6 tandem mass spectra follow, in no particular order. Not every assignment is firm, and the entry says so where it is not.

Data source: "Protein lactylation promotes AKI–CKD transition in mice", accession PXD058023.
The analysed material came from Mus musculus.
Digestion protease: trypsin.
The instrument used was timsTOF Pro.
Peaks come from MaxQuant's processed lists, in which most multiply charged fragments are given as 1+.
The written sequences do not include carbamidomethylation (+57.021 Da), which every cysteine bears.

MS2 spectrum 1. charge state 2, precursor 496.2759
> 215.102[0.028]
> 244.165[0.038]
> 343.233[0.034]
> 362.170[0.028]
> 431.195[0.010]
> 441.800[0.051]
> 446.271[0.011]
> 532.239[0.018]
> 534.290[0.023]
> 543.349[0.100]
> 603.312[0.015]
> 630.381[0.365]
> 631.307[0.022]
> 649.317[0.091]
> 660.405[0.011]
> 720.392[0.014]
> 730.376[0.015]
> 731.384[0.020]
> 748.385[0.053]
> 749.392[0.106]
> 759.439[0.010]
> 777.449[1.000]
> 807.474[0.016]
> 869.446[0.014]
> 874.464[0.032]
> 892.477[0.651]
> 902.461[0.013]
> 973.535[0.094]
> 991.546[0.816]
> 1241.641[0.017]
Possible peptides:
1) VDFSK(lac)VPK [0.75]
2) another sequence or form [0.25]
Annotated peaks: b2 at 215.102, y2 at 244.165, y3 at 343.233, b3 at 362.170, b4-18 at 431.195, internal FSK(lac)V at 534.290, y4 at 543.349, y5 at 630.381, b5-18 at 631.307, b5 at 649.317, a6 at 720.392, b6-18 at 730.376, b6 at 748.385, y6-18 at 759.439, y6 at 777.449, y7-18 at 874.464, y7 at 892.477, p at 991.546

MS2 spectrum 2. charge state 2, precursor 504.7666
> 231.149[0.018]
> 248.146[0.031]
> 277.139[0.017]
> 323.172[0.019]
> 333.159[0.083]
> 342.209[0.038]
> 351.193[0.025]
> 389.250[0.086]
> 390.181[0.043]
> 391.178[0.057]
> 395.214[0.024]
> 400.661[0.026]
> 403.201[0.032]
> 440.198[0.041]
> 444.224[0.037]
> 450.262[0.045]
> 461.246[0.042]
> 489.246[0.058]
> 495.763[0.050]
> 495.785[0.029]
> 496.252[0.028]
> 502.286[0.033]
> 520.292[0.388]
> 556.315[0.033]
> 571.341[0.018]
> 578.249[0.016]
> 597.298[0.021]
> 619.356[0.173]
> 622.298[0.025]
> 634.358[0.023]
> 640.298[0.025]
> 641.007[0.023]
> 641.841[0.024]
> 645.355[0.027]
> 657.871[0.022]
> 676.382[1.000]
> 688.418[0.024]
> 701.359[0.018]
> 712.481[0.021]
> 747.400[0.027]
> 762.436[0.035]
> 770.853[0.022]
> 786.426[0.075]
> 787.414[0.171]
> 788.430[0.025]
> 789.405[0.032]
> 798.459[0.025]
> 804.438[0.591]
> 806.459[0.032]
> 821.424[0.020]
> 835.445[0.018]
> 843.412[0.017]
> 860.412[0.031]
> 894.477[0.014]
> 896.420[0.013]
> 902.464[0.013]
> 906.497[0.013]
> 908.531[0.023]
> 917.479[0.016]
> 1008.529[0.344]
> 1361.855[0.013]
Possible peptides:
1) GFQGVMK(hib)R [0.90]
Error: -3.6 ppm
Explained intensity: 70%
Protein match: Large ribosomal subunit protein uL3m (Mrpl3, Q99N95)
Location: 214-221
Organism: Mus musculus
Annotated peaks: b3 at 333.159, y2 at 389.250, b4 at 390.181, b5 at 489.246, p-18^2 at 495.763, p-17^2 at 496.252, y3 at 520.292, y4 at 619.356, y5 at 676.382, y6-17 at 787.414, y6 at 804.438, p at 1008.529

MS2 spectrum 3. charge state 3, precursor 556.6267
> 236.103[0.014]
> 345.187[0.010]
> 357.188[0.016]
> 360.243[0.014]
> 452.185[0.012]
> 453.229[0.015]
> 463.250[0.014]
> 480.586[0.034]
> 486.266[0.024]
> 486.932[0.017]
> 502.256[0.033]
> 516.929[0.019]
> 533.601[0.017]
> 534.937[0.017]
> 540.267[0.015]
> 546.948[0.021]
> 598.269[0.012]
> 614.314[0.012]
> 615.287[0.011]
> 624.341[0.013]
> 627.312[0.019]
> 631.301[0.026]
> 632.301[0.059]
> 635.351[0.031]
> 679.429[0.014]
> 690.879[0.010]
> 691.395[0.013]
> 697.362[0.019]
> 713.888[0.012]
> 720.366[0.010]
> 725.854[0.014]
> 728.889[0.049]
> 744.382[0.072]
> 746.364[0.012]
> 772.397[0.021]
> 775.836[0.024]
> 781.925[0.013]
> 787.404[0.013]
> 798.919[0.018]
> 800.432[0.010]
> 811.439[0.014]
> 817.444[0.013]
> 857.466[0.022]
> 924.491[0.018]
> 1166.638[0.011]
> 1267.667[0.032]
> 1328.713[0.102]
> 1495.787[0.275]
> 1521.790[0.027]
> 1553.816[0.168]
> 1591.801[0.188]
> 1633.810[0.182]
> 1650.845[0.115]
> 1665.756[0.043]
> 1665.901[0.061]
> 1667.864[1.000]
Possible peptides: unidentified

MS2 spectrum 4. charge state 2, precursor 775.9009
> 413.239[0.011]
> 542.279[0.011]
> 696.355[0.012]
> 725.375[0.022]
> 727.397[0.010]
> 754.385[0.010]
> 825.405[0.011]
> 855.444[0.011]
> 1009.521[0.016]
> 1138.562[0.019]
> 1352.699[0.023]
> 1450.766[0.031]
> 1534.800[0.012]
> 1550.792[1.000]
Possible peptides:
1) TPK(hib)EAIEGTYIDK [0.40]
2) another sequence or form [0.60]
Annotated peaks: b3 at 413.239, b4 at 542.279, y6 at 696.355, y12^2 at 725.375, y7 at 825.405, b7 at 855.444, y9 at 1009.521, y10 at 1138.562, y11 at 1352.699, p at 1550.792

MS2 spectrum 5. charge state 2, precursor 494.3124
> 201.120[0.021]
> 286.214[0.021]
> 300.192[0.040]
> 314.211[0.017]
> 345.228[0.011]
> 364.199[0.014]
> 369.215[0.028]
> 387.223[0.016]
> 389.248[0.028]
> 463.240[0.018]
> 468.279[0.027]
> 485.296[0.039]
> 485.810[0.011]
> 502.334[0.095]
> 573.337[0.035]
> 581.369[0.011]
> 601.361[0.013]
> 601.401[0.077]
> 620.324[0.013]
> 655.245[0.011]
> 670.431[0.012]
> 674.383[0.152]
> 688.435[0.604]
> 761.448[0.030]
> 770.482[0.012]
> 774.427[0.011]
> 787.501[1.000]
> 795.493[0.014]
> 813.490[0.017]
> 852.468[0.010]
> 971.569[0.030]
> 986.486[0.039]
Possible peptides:
1) TVVSVLK(hib)R [0.90]
Error: -2.2 ppm
Explained intensity: 80%
Protein match: Polypeptide N-acetylgalactosaminyltransferase 2 (Galnt2, Q6PB93)
Location: 154-161
Organism: Mus musculus
Annotated peaks: b2 at 201.120, b3 at 300.192, b4-18 at 369.215, b4 at 387.223, y2 at 389.248, b5-18 at 468.279, y3 at 502.334, b6-18 at 581.369, y4 at 601.401, y5 at 688.435, y6-17 at 770.482, y6 at 787.501, b7-18 at 795.493

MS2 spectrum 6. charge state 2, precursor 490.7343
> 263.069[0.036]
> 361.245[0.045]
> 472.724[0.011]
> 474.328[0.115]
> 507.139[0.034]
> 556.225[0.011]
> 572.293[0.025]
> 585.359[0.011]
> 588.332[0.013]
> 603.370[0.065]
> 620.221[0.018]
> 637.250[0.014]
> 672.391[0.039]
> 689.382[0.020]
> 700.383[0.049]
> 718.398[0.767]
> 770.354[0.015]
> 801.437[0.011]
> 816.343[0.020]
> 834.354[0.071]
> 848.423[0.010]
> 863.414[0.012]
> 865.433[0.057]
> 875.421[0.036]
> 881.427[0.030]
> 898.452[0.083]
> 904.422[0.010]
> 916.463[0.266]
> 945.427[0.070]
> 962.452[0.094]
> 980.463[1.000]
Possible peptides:
1) DM(ox)DELK(hib)K [0.90]
Error: +0.9 ppm
Explained intensity: 77%
Protein match: Sodium/potassium-transporting ATPase subunit alpha-1 (Atp1a1, Q8VDN2)
Location: 31-37
Organism: Mus musculus
Annotated peaks: b2 at 263.069, y2 at 361.245, y3 at 474.328, b4 at 507.139, b5-64 at 556.225, internal DELK(hib) at 572.293, y4-18 at 585.359, y4 at 603.370, b5 at 620.221, y5-18 at 700.383, y5 at 718.398, b6-64 at 770.354, y6-64 at 801.437, b6-18 at 816.343, b6 at 834.354, y6 at 865.433, p at 980.463